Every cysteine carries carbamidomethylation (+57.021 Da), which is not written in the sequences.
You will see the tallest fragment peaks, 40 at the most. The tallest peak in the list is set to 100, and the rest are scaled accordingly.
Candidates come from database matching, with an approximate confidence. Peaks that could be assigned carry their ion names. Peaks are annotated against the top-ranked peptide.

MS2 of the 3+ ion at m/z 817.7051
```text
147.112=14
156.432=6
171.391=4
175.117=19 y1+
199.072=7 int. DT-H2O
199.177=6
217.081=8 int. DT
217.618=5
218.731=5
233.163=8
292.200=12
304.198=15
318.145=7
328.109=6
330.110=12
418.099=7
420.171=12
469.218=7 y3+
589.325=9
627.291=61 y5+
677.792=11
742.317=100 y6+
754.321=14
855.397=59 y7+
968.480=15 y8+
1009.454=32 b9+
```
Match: SPSQDFSFIEDTEILDSAMYR
P(correct): 0.90
Competing matches: none found
PTMs: none; Precursor error: -0.5 ppm; Explained intensity: 67%; Bonds covered: 7 of 20; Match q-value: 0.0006; Order not shown by the fragments: S1-I9, E10-E13, S17-A18, M19-Y20

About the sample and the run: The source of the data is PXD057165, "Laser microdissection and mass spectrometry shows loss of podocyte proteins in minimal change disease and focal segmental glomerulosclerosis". The sample under study is from Homo sapiens. Conditions of this sample: material: kidney glomeruli (laser-microdissected, FFPE biopsy); clinical group: control (time zero kidney transplant). Cleavage enzyme: trypsin. The measurements were made on Q Exactive.